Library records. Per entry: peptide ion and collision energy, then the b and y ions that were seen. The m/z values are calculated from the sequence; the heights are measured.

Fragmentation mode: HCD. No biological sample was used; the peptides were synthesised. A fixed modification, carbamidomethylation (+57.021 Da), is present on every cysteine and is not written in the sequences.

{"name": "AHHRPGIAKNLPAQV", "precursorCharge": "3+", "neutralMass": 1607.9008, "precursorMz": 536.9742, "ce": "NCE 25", "data": [[118.086, 7, "y1"], [209.103, 53, "b2"], [246.145, 13, "y2"], [414.235, 13, "y4"], [598.344, 20, "b11(2+)"], [682.389, 27, "b13(2+)"], [700.910, 100, "y13(2+)"], [746.418, 20, "b14(2+)"]]}

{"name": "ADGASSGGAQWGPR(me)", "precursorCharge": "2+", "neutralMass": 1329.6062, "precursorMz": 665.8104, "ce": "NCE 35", "data": [[187.071, 24, "b2"], [189.135, 8, "y1"], [244.093, 75, "b3"], [286.187, 11, "y2"], [315.130, 8, "b4"], [343.209, 32, "y3"], [402.162, 2, "b5"], [529.288, 25, "y4"], [657.347, 19, "y5"], [728.384, 15, "y6"], [785.405, 29, "y7"], [842.427, 77, "y8"], [929.459, 72, "y9"], [1016.491, 100, "y10"], [1087.528, 7, "y11"], [1144.549, 7, "y12"]]}

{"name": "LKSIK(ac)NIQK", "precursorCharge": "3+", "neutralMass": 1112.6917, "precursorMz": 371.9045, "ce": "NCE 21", "data": [[147.113, 22, "y1"], [194.631, 1, "y3(2+)"], [242.186, 13, "b2"], [275.171, 15, "y2"], [306.708, 21, "b5(2+)"], [329.218, 8, "b3"], [336.706, 12, "y5(2+)"], [363.729, 9, "b6(2+)"], [388.255, 14, "y3"], [393.248, 3, "y6(2+)"], [420.271, 6, "b7(2+)"], [436.764, 6, "y7(2+)"], [442.302, 10, "b4"], [500.811, 100, "y8(2+)"], [502.298, 62, "y4"], [612.408, 8, "b5"], [672.404, 11, "y5"], [726.451, 18, "b6"], [785.488, 1, "y6"], [839.535, 7, "b7"], [872.520, 4, "y7"]]}

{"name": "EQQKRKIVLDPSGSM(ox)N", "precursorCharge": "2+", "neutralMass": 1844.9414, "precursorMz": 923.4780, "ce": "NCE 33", "data": [[258.108, 3, "b2"], [280.096, 15, "y2"], [367.128, 4, "y3"], [424.150, 5, "y4"], [511.182, 3, "y5"], [608.234, 80, "y6"], [619.864, 10, "b10(2+)"], [670.363, 5, "b5"], [711.907, 5, "b12(2+)"], [723.261, 9, "y7"], [740.418, 7, "b13(2+)"], [783.934, 14, "b14(2+)"], [798.458, 5, "b6"], [857.451, 11, "b15(2+)"], [911.542, 13, "b7"], [1010.611, 16, "b8"], [1123.695, 20, "b9"], [1238.722, 100, "b10"]]}

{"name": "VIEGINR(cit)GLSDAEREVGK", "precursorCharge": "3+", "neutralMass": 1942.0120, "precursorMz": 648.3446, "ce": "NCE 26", "data": [[204.134, 2, "y2"], [213.160, 27, "b2"], [303.203, 1, "y3"], [342.202, 4, "b3"], [399.224, 3, "b4"], [495.746, 2, "y9(2+)"], [512.308, 1, "b5"], [580.799, 8, "y11(2+)"], [659.341, 3, "y12(2+)"], [716.363, 12, "y13(2+)"], [772.905, 4, "y14(2+)"], [788.426, 2, "y7"], [801.416, 32, "y15(2+)"], [865.937, 100, "y16(2+)"], [922.479, 7, "y17(2+)"], [990.485, 2, "y9"], [1160.591, 3, "y11"]]}

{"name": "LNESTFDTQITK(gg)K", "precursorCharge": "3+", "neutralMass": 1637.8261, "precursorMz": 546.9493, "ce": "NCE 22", "data": [[147.113, 9, "y1"], [228.134, 56, "b2"], [302.195, 13, "y4(2+)"], [357.177, 20, "b3"], [366.224, 6, "y5(2+)"], [389.251, 14, "y2"], [416.748, 22, "y6(2+)"], [474.261, 9, "y7(2+)"], [490.298, 100, "y3"], [545.257, 11, "b5"], [547.796, 26, "y8(2+)"], [598.320, 29, "y9(2+)"], [603.382, 96, "y4"], [641.836, 28, "y10(2+)"], [692.325, 13, "b6"], [706.357, 90, "y11(2+)"], [731.441, 29, "y5"], [746.868, 12, "b12(2+)"], [763.378, 73, "y12(2+)"], [807.352, 34, "b7"], [832.489, 10, "y6"], [947.516, 10, "y7"], [1036.458, 22, "b9"], [1094.584, 7, "y8"]]}

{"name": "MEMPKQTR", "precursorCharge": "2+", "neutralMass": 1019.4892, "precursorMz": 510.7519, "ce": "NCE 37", "data": [[175.119, 9, "y1"], [261.090, 59, "b2"], [266.664, 3, "y4(2+)"], [276.167, 3, "y2"], [315.190, 29, "y5(2+)"], [380.710, 12, "y6(2+)"], [392.131, 2, "b3"], [404.225, 11, "y3"], [445.232, 2, "y7(2+)"], [532.320, 14, "y4"], [629.373, 100, "y5"], [760.413, 32, "y6"], [889.456, 17, "y7"]]}

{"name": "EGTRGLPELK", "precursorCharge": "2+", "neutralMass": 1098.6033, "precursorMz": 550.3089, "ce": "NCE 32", "data": [[147.113, 41, "y1"], [260.197, 55, "y2"], [356.193, 6, "b7(2+)"], [389.239, 1, "y3"], [420.714, 5, "b8(2+)"], [444.220, 3, "b4"], [477.256, 2, "b9(2+)"], [485.788, 14, "y9(2+)"], [486.292, 21, "y4"], [501.242, 1, "b5"], [614.326, 22, "b6"], [656.398, 3, "y6"], [711.378, 6, "b7"], [840.421, 100, "b8"], [953.505, 29, "b9"]]}

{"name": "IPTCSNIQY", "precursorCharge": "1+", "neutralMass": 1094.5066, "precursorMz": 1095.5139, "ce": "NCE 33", "data": [[211.144, 10, "b2"], [310.140, 6, "y2"], [312.192, 7, "b3"], [423.224, 2, "y3"], [472.222, 15, "b4"], [559.254, 11, "b5"], [673.297, 100, "b6"], [784.329, 10, "y6"], [786.381, 36, "b7"], [914.440, 14, "b8"], [982.430, 11, "y8"]]}

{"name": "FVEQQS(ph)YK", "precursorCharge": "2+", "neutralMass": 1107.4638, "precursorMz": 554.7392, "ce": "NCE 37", "data": [[147.113, 70, "y1"], [247.144, 100, "b2"], [310.176, 71, "y2"], [376.187, 11, "b3"], [477.174, 17, "y3"], [862.334, 27, "y6"], [961.403, 15, "y7"]]}

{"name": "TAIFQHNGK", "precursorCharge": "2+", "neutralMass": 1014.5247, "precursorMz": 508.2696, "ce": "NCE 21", "data": [[147.113, 2, "y1"], [173.092, 43, "b2"], [204.134, 5, "y2"], [286.176, 27, "b3"], [318.177, 10, "y3"], [365.685, 8, "y6(2+)"], [422.227, 100, "y7(2+)"], [433.245, 5, "b4"], [455.236, 16, "y4"], [457.746, 18, "y8(2+)"], [561.303, 2, "b5"], [583.295, 18, "y5"], [698.362, 5, "b6"], [730.363, 64, "y6"], [812.405, 3, "b7"], [843.447, 27, "y7"], [869.426, 2, "b8"]]}

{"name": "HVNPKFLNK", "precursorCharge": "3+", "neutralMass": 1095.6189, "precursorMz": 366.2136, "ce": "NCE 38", "data": [[147.113, 51, "y1"], [237.135, 90, "b2"], [261.156, 100, "y2"], [288.666, 4, "b5(2+)"], [351.178, 70, "b3"], [362.200, 9, "b6(2+)"], [374.240, 24, "y3"], [448.230, 10, "b4"], [521.308, 23, "y4"], [576.325, 6, "b5"], [649.403, 4, "y5"], [746.456, 7, "y6"]]}

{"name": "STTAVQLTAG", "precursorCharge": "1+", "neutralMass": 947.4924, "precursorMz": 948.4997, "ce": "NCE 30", "data": [[147.076, 10, "y2"], [189.087, 7, "b2"], [248.124, 14, "y3"], [290.135, 15, "b3"], [361.172, 100, "b4"], [460.240, 78, "b5"], [489.267, 18, "y5"], [588.299, 35, "b6"], [701.383, 32, "b7"], [802.430, 16, "b8"]]}